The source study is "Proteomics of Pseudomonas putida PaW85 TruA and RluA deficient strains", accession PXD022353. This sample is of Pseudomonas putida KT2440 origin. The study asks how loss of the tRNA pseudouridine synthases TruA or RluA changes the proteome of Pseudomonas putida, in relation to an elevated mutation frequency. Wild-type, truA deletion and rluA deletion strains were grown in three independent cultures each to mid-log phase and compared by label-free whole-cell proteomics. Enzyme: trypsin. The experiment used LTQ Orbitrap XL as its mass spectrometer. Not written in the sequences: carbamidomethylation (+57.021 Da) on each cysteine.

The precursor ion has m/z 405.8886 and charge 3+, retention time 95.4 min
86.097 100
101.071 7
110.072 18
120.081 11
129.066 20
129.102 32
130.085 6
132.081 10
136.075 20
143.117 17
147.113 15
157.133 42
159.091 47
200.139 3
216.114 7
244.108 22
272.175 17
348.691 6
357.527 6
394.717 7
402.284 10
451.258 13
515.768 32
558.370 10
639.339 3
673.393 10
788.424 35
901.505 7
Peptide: AGWIDDGVVRK
P(correct): 99%
Molecular formula: C54H86N16O16; Calculated mass: 1214.6408 Da; Precursor error: +2.6 ppm; Share of listed intensity explained: 65%; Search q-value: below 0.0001; From protein: 3-sulfinopropanoyl-CoA desulfinase (PP_3492, Q88H69); Measured neutral mass: 1214.644 Da; Stretches of unproven order: A1-G2, G7-V8, V9-R10
Labelled peaks: {"86.097": "immonium L/I", "159.091": "immonium W", "788.424": "y(7)", "129.102": "y(1)-H2O", "244.108": "int(GW)", "129.066": "b(2)", "147.113": "y(1)", "451.258": "y(8)++", "558.370": "y(5)", "673.393": "y(6)", "402.284": "y(3)", "216.114": "int(GW-CO)", "394.717": "y(7)++", "101.071": "a(2)", "901.505": "y(8)", "130.085": "y(1)-NH3"}